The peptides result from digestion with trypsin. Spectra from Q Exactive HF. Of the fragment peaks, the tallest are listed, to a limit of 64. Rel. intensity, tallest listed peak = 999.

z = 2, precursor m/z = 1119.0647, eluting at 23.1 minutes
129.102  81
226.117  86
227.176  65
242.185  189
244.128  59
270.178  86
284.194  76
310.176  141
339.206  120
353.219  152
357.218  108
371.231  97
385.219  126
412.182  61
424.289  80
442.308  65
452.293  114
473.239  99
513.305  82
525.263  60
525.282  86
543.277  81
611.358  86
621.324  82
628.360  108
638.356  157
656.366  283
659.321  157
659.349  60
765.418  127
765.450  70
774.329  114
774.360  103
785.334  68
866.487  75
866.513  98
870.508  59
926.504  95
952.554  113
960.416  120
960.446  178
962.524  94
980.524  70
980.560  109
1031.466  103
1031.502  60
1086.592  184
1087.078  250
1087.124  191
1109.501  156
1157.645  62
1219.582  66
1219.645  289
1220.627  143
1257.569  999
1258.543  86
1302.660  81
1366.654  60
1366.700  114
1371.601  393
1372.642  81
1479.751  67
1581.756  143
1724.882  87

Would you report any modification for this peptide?
None to report.

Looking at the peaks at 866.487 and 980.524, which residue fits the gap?
The gap comes to 114.037. The residue that fits is asparagine (N), residue mass 114.043.

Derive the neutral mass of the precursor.
First m/z − 1.00728, then × 2: 2236.115 Da.

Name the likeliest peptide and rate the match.
1. LLGSVGEPINPEAWDWYYK - fairly confident, 90%

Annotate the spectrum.
y1-H2O 129.102, GSV-H2O internal 226.117, b2 227.176, GSV internal 244.128, b3 284.194, y2 310.176, b4-H2O 353.219, b4 371.231, NPEA internal 412.182, b5-H2O 452.293, y3 473.239, b7-H2O 638.356, b7 656.366, y4 659.321, y5 774.360, b9 866.487, y6 960.416, b10-H2O 962.524, b10 980.524, y7 1031.466, y9 1257.569, y10 1371.601, y12 1581.756